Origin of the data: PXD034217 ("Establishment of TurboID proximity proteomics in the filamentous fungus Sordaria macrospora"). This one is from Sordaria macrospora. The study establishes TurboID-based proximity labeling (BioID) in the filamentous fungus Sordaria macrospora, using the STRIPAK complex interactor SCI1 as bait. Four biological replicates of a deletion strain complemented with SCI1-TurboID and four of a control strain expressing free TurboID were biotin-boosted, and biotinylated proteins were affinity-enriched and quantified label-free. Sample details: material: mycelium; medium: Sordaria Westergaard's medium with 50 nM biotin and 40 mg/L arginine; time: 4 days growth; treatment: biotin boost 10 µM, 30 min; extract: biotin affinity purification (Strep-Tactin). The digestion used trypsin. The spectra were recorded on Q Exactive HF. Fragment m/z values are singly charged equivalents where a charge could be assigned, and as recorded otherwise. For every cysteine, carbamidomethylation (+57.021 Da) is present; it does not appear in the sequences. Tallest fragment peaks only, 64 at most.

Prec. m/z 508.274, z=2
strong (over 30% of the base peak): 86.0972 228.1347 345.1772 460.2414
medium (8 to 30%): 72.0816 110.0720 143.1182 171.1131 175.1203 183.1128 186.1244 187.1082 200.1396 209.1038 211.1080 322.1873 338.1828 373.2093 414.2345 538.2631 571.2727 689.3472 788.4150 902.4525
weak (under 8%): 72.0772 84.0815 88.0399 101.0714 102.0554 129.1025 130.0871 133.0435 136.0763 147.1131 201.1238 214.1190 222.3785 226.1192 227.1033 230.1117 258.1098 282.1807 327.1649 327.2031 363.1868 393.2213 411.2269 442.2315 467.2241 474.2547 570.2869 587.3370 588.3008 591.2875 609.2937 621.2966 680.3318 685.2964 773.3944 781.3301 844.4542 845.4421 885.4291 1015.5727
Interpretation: LNVTQDTPK
Est. probability: 0.99
Chemical formula: C43H74N12O16; Bonds covered: 6 of 8; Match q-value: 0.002; Protein match: Saccharopine dehydrogenase [NAD(+), L-lysine-forming] (SMACR_02849, A0A8S8ZV45); Protein positions: 98-106; Protein's organism: Sordaria macrospora; Specificity: one end was not made by the enzyme; Residues whose order the peaks leave open: D6-P8
Peak labels: 72.0816 is V immonium | 84.0815 is K-NH3 immonium | 86.0972 is L/I immonium | 88.0399 is D immonium | 101.0714 is Q immonium | 129.1025 is y1-H2O | 130.0871 is y1-NH3 | 147.1131 is y1 | 183.1128 is VT-H2O internal | 186.1244 is NV-CO internal | 200.1396 is a2 | 201.1238 is VT internal | 211.1080 is b2-NH3 | 214.1190 is NV internal | 228.1347 is b2 | 230.1117 is TQ internal | 327.2031 is b3 | 345.1772 is y6++ | 411.2269 is b4-NH3 | 442.2315 is y4-H2O | 460.2414 is y4 | 570.2869 is y5-H2O | 571.2727 is y5-NH3 | 588.3008 is y5 | 689.3472 is y6 | 788.4150 is y7 | 885.4291 is y8-NH3 | 902.4525 is y8